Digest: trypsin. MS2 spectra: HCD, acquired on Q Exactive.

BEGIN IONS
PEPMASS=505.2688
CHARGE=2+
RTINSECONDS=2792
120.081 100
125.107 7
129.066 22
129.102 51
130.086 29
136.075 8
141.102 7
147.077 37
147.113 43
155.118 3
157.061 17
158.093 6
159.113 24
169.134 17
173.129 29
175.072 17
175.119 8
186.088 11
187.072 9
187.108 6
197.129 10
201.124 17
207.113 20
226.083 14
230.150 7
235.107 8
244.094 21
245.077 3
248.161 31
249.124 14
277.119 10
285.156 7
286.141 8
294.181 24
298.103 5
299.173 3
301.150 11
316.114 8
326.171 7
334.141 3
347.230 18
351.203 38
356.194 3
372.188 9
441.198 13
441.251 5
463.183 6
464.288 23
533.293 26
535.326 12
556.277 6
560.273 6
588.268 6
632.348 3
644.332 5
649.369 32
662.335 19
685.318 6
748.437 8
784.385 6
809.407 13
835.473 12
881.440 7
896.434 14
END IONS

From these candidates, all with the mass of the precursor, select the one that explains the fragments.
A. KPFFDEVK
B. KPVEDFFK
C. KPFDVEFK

B, KPVEDFFK. How many b and y ions match? 3 for A, 7 for B and 4 for C.

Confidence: fairly high, 90%
Fragment ions: 120.081: imm. F | 129.102: y1-H2O | 130.086: y1-NH3 | 147.113: y1 | 294.181: y2 | 326.171: internal-PVE | 441.198: internal-PVED | 441.251: y3 | 556.277: y4 | 588.268: internal-PVEDF | 685.318: y5 | 784.385: y6 | 881.440: y7
Probably mixed in: SSSVNALGFK/2 at m/z 505.27, with 175.072: b2 | 351.203: y3 | 464.288: y4 | 535.326: y5 | 649.369: y6 | 748.437: y7 | 835.473: y8